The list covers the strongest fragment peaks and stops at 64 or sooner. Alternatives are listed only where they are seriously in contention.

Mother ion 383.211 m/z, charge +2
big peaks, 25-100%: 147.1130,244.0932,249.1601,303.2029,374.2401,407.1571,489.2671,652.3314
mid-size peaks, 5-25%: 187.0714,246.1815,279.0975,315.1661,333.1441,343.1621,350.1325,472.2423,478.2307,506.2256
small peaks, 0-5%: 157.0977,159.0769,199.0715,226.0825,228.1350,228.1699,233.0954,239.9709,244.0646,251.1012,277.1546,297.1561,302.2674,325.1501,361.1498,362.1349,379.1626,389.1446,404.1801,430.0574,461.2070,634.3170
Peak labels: {"y6": 652.3314, "y4": 374.2401, "y5": 489.2671, "a2": 249.1601, "int. DAG": 244.0932, "y1": 147.1130, "y3": 303.2029, "int. YDAG": 407.1571, "y2": 246.1815, "int. DA": 187.0714, "int. DAGV": 343.1621, "int. YD": 279.0975, "int. YDA": 350.1325, "y5-NH3": 472.2423, "b2": 277.1546, "int. AGV": 228.1350, "int. DA-CO": 159.0769, "y2-H2O": 228.1699, "int. YD-CO": 251.1012, "y6-H2O": 634.3170, "int. GV": 157.0977}
Ranked matches:
* LYDAGVK, 0.99
Monoisotopic mass: 764.4069 Da | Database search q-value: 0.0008 | Cleavage: one end was not made by the enzyme | Residues the ladder does not order: none

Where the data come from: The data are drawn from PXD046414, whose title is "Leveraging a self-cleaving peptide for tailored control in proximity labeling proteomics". The sample was prepared from Homo sapiens. Recorded for this sample: material: cells; extract: streptavidin pull-down of biotinylated proteins. Protease: trypsin. The spectra were recorded on Q Exactive HF. Fragment peaks have been charge-reduced to 1+ wherever their charge could be determined.